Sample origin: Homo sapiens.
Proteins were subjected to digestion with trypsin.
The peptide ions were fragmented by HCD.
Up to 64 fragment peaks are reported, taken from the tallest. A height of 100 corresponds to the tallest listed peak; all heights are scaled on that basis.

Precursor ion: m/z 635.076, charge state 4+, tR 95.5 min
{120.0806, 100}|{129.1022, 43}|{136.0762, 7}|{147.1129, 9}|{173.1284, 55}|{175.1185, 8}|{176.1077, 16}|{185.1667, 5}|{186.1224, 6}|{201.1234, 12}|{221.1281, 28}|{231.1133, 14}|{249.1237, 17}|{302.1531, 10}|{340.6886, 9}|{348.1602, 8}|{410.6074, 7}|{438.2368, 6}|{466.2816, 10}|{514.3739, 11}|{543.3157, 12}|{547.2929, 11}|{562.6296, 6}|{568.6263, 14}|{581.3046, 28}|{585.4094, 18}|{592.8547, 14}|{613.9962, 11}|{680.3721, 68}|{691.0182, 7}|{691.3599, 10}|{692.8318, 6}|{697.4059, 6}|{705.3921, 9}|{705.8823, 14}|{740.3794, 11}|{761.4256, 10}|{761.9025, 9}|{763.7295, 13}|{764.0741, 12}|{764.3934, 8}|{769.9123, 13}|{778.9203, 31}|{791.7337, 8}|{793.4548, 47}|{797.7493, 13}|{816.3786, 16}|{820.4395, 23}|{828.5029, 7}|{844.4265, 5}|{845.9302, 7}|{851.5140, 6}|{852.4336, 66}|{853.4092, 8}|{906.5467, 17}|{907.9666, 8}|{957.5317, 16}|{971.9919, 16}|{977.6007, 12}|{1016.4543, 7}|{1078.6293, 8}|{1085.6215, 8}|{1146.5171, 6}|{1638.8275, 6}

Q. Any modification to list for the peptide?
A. None.

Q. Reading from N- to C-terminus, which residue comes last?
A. Lysine [K].

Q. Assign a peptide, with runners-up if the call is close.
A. FTAFKEEYEGKETALLVDRYK, 99%

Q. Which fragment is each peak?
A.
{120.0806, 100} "immonium F"|{129.1022, 43} "y1-H2O+"|{136.0762, 7} "immonium Y"|{147.1129, 9} "y1+"|{173.1284, 55} "?"|{175.1185, 8} "?"|{176.1077, 16} "?"|{185.1667, 5} "?"|{186.1224, 6} "int(GK)"|{201.1234, 12} "?"|{221.1281, 28} "a2+"|{231.1133, 14} "b2-H2O+"|{249.1237, 17} "b2+"|{302.1531, 10} "b3-H2O+"|{340.6886, 9} "y5++"|{348.1602, 8} "?"|{410.6074, 7} "?"|{438.2368, 6} "?"|{466.2816, 10} "y3+"|{514.3739, 11} "?"|{543.3157, 12} "?"|{547.2929, 11} "?"|{562.6296, 6} "?"|{568.6263, 14} "?"|{581.3046, 28} "y4+"|{585.4094, 18} "?"|{592.8547, 14} "?"|{613.9962, 11} "?"|{680.3721, 68} "y5+"|{691.0182, 7} "y17+++"|{691.3599, 10} "?"|{692.8318, 6} "?"|{697.4059, 6} "?"|{705.3921, 9} "?"|{705.8823, 14} "?"|{740.3794, 11} "?"|{761.4256, 10} "y13++"|{761.9025, 9} "?"|{763.7295, 13} "y19+++"|{764.0741, 12} "?"|{764.3934, 8} "?"|{769.9123, 13} "?"|{778.9203, 31} "?"|{791.7337, 8} "?"|{793.4548, 47} "y6+"|{797.7493, 13} "b20+++"|{816.3786, 16} "b14++"|{820.4395, 23} "?"|{828.5029, 7} "?"|{844.4265, 5} "?"|{845.9302, 7} "?"|{851.5140, 6} "?"|{852.4336, 66} "?"|{853.4092, 8} "b7+"|{906.5467, 17} "y7+"|{907.9666, 8} "?"|{957.5317, 16} "?"|{971.9919, 16} "y16++"|{977.6007, 12} "?"|{1016.4543, 7} "b8+"|{1078.6293, 8} "y9+"|{1085.6215, 8} "?"|{1146.5171, 6} "?"|{1638.8275, 6} "?"

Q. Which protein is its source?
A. Cleavage stimulation factor subunit 3 (CSTF3, Q12996), residues 509 to 529.

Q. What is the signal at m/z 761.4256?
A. Ion: y13++. m/z: 761.4256. Corresponds to the last 13 residues (EGKETALLVDRYK), charge 2+.

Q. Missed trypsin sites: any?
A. Yes; the enzyme missed 3, after K5, K11 and R19.